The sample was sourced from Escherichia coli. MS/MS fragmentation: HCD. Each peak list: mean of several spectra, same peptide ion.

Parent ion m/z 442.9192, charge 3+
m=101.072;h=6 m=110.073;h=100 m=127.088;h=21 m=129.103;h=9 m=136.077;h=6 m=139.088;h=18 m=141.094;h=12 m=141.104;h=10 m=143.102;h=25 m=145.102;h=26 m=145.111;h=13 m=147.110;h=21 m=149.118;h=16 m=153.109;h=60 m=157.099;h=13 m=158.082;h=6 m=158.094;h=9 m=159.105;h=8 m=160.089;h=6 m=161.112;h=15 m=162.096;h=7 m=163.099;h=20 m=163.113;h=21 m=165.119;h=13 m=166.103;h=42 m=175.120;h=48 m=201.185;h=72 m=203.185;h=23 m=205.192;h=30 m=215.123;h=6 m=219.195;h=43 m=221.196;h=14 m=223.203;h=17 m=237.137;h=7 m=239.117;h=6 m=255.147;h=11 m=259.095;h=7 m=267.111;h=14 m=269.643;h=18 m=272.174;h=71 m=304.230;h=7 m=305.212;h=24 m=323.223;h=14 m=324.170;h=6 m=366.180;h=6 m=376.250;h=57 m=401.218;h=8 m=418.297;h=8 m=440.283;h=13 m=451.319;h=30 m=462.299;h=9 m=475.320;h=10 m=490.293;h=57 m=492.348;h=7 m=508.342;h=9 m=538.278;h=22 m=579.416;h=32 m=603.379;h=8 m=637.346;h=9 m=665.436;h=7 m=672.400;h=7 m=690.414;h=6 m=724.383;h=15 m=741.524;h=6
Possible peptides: {"[+304.2054]-ANISVHEPR": 0.99}
Mods: an iTRAQ 8-plex tag on the N-terminus | Molecular formula: C50[13C]7H95N18[15N]O17 | Calculated mass: 1325.7359 Da | Backbone bonds with an ion: 8 of 8 | Source protein: NADH-quinone oxidoreductase subunit G (nuoG, P33602) | Residues: 717-725 | Taxon: Escherichia coli | Stretches of unproven order: none
Peak identities: 175.12 is y1; 272.17 is y2; 401.22 is y3; 538.28 is y4; 269.64 is y4²⁺; 637.35 is y5; 724.38 is y6; 376.25 is b1; 490.29 is b2; 603.38 is b3; 690.41 is b4; 158.09 is y1-NH3; 255.15 is y2-NH3; 672.40 is b4-H2O; 462.30 is a2; 324.17 is int. SVH; 366.18 is int. VHE; 110.07 is imm(H); 305.21 is whole tag